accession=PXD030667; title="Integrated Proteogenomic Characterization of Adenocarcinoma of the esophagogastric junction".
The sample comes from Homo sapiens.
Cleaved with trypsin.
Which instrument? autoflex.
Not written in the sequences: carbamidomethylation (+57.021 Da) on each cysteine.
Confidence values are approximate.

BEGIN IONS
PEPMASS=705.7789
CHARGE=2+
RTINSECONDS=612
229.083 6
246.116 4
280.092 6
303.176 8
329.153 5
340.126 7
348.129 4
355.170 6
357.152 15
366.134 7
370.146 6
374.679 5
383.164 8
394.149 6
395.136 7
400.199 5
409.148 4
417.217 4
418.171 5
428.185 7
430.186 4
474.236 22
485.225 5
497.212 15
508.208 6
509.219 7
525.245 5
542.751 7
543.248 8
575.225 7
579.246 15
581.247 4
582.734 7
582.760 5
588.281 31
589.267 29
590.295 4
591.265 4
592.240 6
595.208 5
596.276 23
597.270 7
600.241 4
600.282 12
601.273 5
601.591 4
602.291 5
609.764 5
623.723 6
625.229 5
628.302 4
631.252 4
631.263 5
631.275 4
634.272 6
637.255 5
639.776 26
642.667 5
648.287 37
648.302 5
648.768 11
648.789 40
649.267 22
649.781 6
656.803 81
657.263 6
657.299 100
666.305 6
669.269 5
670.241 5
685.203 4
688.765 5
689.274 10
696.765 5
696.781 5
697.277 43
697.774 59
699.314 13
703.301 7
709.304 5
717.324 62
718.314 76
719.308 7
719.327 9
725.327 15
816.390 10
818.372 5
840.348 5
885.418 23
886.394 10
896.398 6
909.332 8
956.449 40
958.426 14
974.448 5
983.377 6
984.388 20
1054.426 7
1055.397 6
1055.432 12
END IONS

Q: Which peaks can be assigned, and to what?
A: {"y3 +AGR": 303.18, "y4 +N": 417.22, "y5 +G": 474.24, "y6 +N": 588.28, "y7 +E": 717.32, "y8 +V": 816.39, "y9 +S[Phospho]": 983.38, "y10 +A": 1054.43, "y12²⁺ +NQ": 648.77, "b4": 357.15, "b5 +A": 428.19, "y4-NH3": 400.20, "y7-H2O": 699.31, "y9-H3PO4": 885.42, "y10-H3PO4": 956.45, "y11-H3PO4²⁺": 542.75, "y11-H2O²⁺": 582.73, "b4-NH3": 340.13, "b6-H3PO4": 497.21, "b7-H3PO4": 596.28, "b8-H3PO4": 725.33, "a4": 329.15, "p-H3PO4²⁺": 656.80, "p-H2O²⁺": 696.78, "p-NH3²⁺": 697.28, "p-H3PO4²⁺+i": 657.30, "p-NH3²⁺+i": 697.77}

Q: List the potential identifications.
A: GGNQAS[Phospho]VENGNAGR 0.90